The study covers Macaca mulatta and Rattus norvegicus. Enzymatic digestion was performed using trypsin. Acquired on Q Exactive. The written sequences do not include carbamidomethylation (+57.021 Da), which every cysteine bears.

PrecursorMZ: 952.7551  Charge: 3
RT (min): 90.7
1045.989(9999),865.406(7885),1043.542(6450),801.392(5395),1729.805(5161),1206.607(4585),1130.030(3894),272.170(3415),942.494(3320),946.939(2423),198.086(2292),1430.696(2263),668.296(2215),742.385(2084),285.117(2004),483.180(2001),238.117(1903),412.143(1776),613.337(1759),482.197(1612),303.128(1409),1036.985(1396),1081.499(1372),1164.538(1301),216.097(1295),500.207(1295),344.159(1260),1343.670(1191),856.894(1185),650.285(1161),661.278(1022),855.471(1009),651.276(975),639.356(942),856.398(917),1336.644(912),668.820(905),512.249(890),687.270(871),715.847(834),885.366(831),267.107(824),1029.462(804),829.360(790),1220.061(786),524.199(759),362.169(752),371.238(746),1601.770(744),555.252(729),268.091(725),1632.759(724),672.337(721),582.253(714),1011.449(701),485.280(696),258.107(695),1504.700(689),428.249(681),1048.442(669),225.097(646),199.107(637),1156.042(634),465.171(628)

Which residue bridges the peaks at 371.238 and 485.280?
That is a gap of 114.042, so it matches asparagine (N) (residue mass 114.043).

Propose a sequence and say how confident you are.
GSASQS[Phospho]PAPTYPSDSHYTSLEQNVPR
Match probability: 99%

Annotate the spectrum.
198.09,b3-H2O+
199.11,internal PT
216.10,b3+
225.10,internal SH
258.11,internal EQ
272.17,y2+
285.12,b4-H2O+
303.13,b4+
344.16,internal PTY-H2O
362.17,internal PTY
371.24,y3+
485.28,y4+
500.21,b6-H3PO4+
613.34,y5+
661.28,internal PTYPSD
668.30,b8-H3PO4+
672.34,y11++
687.27,internal PSDSHY
715.85,y12++
742.39,y6+
855.47,y7+
856.40,y15-H2O++
856.89,y15-NH3++
865.41,y15++
942.49,y8+
946.94,y16++
1029.46,b11-H3PO4+
1036.99,y18-H2O++
1043.54,y9+
1045.99,y18++
1081.50,y19++
1130.03,y20++
1164.54,y21-H3PO4++
1206.61,y10+
1343.67,y11+
1430.70,y12+
1632.76,y14+
1729.81,y15+

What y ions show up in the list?
y2, y3, y4, y5, y6, y7, y8, y9, y10, y11, y12, y14, y15, y16, y18, y19 and y20.

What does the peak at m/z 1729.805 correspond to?
What appears at m/z 1729.805 is y15+, namely the last 15 residues (PSDSHYTSLEQNVPR), charge 1+.

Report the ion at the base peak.
The peak at m/z 1045.989 comes from y18++, that is, the last 18 residues (PTYPSDSHYTSLEQNVPR), charge 2+.

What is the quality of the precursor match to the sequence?
Computed m/z 952.7539, giving +1.2 ppm error.